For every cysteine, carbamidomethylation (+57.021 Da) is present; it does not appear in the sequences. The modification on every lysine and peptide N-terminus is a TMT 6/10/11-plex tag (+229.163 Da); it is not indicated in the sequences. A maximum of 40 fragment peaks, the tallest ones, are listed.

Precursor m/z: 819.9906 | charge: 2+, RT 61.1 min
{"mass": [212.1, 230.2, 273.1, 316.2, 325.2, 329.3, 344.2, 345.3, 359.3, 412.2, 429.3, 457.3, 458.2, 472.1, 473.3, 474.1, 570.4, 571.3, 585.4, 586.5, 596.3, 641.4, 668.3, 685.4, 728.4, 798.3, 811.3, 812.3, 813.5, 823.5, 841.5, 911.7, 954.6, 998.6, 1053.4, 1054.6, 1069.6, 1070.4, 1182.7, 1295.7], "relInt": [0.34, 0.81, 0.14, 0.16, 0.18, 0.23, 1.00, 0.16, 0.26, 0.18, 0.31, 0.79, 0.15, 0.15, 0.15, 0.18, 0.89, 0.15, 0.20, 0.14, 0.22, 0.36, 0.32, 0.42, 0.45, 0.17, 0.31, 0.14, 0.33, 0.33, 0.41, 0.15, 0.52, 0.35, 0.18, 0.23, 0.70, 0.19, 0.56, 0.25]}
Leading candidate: NLIASLIPNIADR
Chance of being right: 0.99
Monoisotopic mass: 1637.9667 Da
Error: -0.1 ppm
Intensity explained: 65%
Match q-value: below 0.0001
From protein: Neutral ceramidase (Asah2, Q9JHE3)
Precursor neutral mass: 1637.967 Da
Order taken from the database: P8-N9, I10-R13
Peak annotations: 273.1 (y2-NH3); 316.2 (a1); 344.2 (b1); 429.3 (a2); 457.3 (b2); 458.2 (b2 isotope); 474.1 (y4); 570.4 (b3); 641.4 (b4); 685.4 (y6); 728.4 (b5); 798.3 (y7); 811.3 (p-H2O²⁺); 823.5 (b6-H2O); 841.5 (b6); 911.7 (y8); 954.6 (b7); 998.6 (y9); 1069.6 (y10); 1182.7 (y11); 1295.7 (y12)

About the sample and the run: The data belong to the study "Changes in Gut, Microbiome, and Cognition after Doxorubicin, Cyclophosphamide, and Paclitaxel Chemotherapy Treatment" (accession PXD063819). The sample was obtained from Mus musculus. Mice were treated with chemotherapy (doxorubicin, cyclophosphamide and paclitaxel) to relate intestinal inflammation, gut microbiome changes and cognitive changes. Proteins were quantified in one TMT multiplex combining treated and control samples, split into basic-pH super-fractions. Protein cleavage by trypsin. The mass spectrometer was Orbitrap Eclipse. Fragment masses are of low resolution, good to about 0.5 m/z.